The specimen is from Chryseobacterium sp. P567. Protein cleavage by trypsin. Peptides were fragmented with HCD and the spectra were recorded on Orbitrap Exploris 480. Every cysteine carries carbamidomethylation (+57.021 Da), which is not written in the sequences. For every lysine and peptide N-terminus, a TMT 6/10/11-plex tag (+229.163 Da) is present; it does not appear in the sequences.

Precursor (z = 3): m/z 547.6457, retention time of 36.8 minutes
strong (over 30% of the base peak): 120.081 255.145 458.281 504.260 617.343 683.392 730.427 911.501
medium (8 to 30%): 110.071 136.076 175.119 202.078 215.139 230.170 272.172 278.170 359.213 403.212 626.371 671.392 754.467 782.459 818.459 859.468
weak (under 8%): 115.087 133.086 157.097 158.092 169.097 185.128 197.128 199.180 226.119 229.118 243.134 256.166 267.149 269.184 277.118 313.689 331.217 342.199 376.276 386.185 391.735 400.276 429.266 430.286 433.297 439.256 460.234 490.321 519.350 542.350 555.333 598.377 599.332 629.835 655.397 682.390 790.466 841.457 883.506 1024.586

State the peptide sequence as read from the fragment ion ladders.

With a charge of 3+, the precursor at m/z 547.6457 amounts to 1639.915 Da as a neutral molecule.

y ions in order from the C-terminus, measured from water plus a proton (19.018):
y1 175.119: +156.101 = R
y2 272.172: +97.053 = P
y3 403.212: +131.040 = M
y4 504.260: +101.048 = T
y5 617.343: +113.083 = L/I
y6 730.427: +113.084 = L/I
y7 859.468: +129.041 = E
Between the last y ion and the whole peptide (MH+): 781.45 = an unread stretch

From a start of one proton (1.007), the b ions read from the N-terminal end:
b1 359.213: +358.206 = E with the terminal +229.16
b2 458.281: +99.068 = V
b3 555.333: +97.052 = P
b4 626.371: +71.038 = A
b5 683.392: +57.021 = G
b6 782.459: +99.067 = V
b7 911.501: +129.042 = E
b8 1024.586: +113.085 = L/I

The assignment is EVPAGVEIITMPR, and calculation gives its mass as 1639.917 Da. The masses do not tell L from I, so that choice is not read from the ladders.

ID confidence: 0.99
Peak labels:
157.097 → int GV
158.092 → y1-17
169.097 → int PA
175.119 → y1
197.128 → int VP
215.139 → int IT
226.119 → int PAG
229.118 → int VE
230.170 → tag ion
243.134 → int EI
255.145 → y2-17
272.172 → y2
331.217 → a1
342.199 → int VEI
359.213 → b1
386.185 → y3-17
403.212 → y3
430.286 → a2
458.281 → b2
504.260 → y4
555.333 → b3
598.377 → a4
599.332 → y5-18
617.343 → y5
626.371 → b4
655.397 → a5
683.392 → b5
730.427 → y6
754.467 → a6
782.459 → b6
841.457 → y7-18
859.468 → y7
883.506 → a7
911.501 → b7
1024.586 → b8